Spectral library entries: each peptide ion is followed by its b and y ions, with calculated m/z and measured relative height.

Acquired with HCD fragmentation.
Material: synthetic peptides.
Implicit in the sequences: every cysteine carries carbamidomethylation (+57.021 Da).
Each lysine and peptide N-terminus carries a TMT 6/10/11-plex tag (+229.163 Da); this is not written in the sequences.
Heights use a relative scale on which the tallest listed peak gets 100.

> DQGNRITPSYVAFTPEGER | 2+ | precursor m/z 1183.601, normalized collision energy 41
175.119 [100] (y1)
304.162 [4] (y2)
345.197 [57] (b1)
361.183 [99] (y3)
473.256 [23] (b2)
530.277 [17] (b3)
587.278 [59] (y5)
599.823 [15] (b9++)
628.301 [6] (y11++)
644.320 [26] (b4)
681.354 [44] (b10++)
688.326 [14] (y6)
730.888 [45] (b11++)
766.407 [46] (b12++)
800.421 [16] (b5)
835.394 [12] (y7)
839.941 [12] (b13++)
890.465 [4] (b14++)
906.432 [16] (y8)
1003.513 [7] (b16++)
1005.500 [9] (y9)
1011.506 [32] (y18++)
1168.563 [6] (y10)
1352.648 [23] (y12)
1361.701 [5] (b10)
1453.696 [5] (y13)

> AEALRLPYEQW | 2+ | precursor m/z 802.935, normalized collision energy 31
205.097 [10] (y1)
301.207 [16] (b1)
333.156 [10] (y2)
385.740 [13] (b5++)
430.250 [24] (b2)
442.282 [7] (b6++)
462.198 [2] (y3)
490.808 [6] (b7++)
501.287 [15] (b3)
572.340 [11] (b8++)
614.371 [11] (b4)
636.861 [97] (b9++)
700.890 [100] (b10++)
722.314 [25] (y5)
770.472 [22] (b5)
835.398 [10] (y6)
883.556 [16] (b6)
991.500 [9] (y7)
1104.584 [10] (y8)
1143.672 [7] (b8)
1175.621 [29] (y9)
1272.715 [22] (b9)
1304.663 [24] (y10)
1400.774 [8] (b10)

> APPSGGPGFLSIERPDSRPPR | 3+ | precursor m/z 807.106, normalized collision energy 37
175.119 [11] (y1)
272.172 [4] (y2)
301.207 [100] (b1)
306.682 [8] (y5++)
369.224 [28] (y3)
398.260 [6] (b2)
412.722 [4] (y7++)
490.773 [7] (y8++)
525.326 [2] (y4)
582.345 [3] (b4)
612.358 [33] (y5)
639.366 [3] (b5)
655.352 [8] (y11++)
696.388 [8] (b6)
711.894 [2] (y12++)
785.428 [2] (y13++)
793.441 [18] (b7)
798.441 [5] (b14++)
824.437 [7] (y7)
850.462 [5] (b8)
862.466 [4] (y15++)
890.976 [2] (y16++)
904.481 [18] (b16++)
919.487 [3] (y17++)
963.003 [6] (y18++)
997.530 [3] (b9)
1011.529 [10] (y19++)
1060.056 [18] (y20++)
1123.100 [8] (b20++)

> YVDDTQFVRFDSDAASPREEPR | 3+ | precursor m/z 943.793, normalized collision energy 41
175.119 [41] (y1)
272.172 [100] (y2)
393.234 [35] (b1)
401.214 [9] (y3)
492.302 [14] (b2)
506.762 [14] (y9++)
530.257 [8] (y4)
607.329 [30] (b3)
607.792 [5] (y11++)
677.354 [4] (b9++)
722.356 [40] (b4)
783.411 [3] (y6)
808.401 [16] (b11++)
823.404 [9] (b5)
909.431 [16] (b13++)
951.462 [17] (b6)
980.468 [4] (b15++)
1012.517 [10] (y9)
1023.984 [3] (b16++)
1054.511 [3] (y18++)
1098.531 [8] (b7)
1214.576 [4] (y11)

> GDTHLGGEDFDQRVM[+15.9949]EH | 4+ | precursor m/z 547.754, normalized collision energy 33
156.077 [85] (y1)
285.119 [7] (y2)
320.666 [100] (b4++)
377.208 [14] (b5++)
405.719 [11] (b6++)
408.195 [44] (y6++)
432.155 [3] (y3)
434.230 [7] (b7++)
498.751 [11] (b8++)
503.266 [96] (b3)
516.896 [2] (y13+++)
531.223 [1] (y4)
539.243 [11] (y8++)
553.264 [3] (b13+++)
556.265 [32] (b9++)
562.583 [2] (y14+++)
596.756 [5] (y9++)
629.799 [5] (b10++)
635.298 [3] (b15+++)
640.325 [64] (b4)
661.278 [3] (y10++)
687.312 [44] (b11++)
689.788 [6] (y11++)
718.299 [40] (y12++)
753.409 [4] (b5)
774.841 [8] (y13++)
810.431 [2] (b6)
815.383 [5] (y6)
930.410 [2] (y7)
1077.478 [3] (y8)

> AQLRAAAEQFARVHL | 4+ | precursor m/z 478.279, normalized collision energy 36
132.102 [15] (y1)
269.161 [10] (y2)
301.207 [3] (b1)
349.729 [6] (b4++)
368.229 [2] (y3)
371.722 [2] (y6++)
385.248 [3] (b5++)
420.766 [14] (b6++)
429.266 [9] (b2)
435.751 [2] (y7++)
456.285 [36] (b7++)
514.962 [100] (b12+++)
520.806 [64] (b8++)
524.330 [6] (y4)
535.791 [1] (y9++)
547.984 [17] (b13+++)
584.835 [32] (b9++)
593.671 [34] (b14+++)
595.367 [21] (y5)
658.370 [8] (b10++)
693.888 [8] (b11++)
742.436 [16] (y6)
805.450 [1] (y14++)
821.473 [2] (b13++)
870.494 [2] (y7)